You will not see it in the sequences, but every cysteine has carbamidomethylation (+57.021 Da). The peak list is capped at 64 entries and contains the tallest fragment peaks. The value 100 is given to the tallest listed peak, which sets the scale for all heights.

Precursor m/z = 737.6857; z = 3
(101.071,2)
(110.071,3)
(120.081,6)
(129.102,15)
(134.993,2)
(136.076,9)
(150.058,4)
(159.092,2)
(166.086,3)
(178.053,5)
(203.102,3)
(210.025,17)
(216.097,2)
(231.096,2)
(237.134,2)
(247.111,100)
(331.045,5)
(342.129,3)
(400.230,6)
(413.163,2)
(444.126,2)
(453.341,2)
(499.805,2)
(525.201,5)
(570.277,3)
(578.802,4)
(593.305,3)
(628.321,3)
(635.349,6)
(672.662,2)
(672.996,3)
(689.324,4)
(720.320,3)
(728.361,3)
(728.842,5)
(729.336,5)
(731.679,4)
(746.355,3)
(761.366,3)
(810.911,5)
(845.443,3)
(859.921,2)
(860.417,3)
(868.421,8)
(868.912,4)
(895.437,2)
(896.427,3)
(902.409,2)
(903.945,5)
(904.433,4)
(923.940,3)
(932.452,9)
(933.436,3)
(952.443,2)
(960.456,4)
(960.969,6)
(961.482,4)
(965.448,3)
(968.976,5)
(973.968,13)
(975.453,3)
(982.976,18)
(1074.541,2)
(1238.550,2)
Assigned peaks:
- y1, 150.058
- y2, 247.111
- b7, 902.409
- b12 2+, 761.366
- b13 2+, 810.911
- b14 2+, 868.421
- b15 2+, 903.945
- b16 2+, 932.452
- b17 2+, 982.976
- b15-NH3 2+, 895.437
- b16-NH3 2+, 923.940
- b17-H2O 2+, 973.968
- a2, 216.097
- p-H2O 3+, 731.679
- immonium Q, 101.071
- immonium Y, 136.076
First choice: NEKEMRNKLQSYVDAGTPM (confidence 0.90)
Elemental formula: C92H151N27O32S2
Theoretical neutral mass: 2210.0460 Da
Mass error: -4.8 ppm
Explained intensity: 50%
Cleavages seen: 8 of 18
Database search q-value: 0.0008
From protein: 1-acyl-sn-glycerol-3-phosphate acyltransferase epsilon (AGPAT5, Q9NUQ2)
Location: 148-166
Order not fixed by the main ion series: N1-N7, K8-Y12

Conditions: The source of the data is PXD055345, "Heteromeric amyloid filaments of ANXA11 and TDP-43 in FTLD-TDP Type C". Taxon: Homo sapiens. Experimental condition: material: prefrontal cortex, sarkosyl-insoluble filament extract; clinical group: FTLD-TDP type C; extract: sarkosyl-insoluble, chymotrypsin digest; fraction: 4. Proteins were subjected to digestion with chymotrypsin. Mass spectrometer: Q Exactive Plus. Fragmentation method: HCD.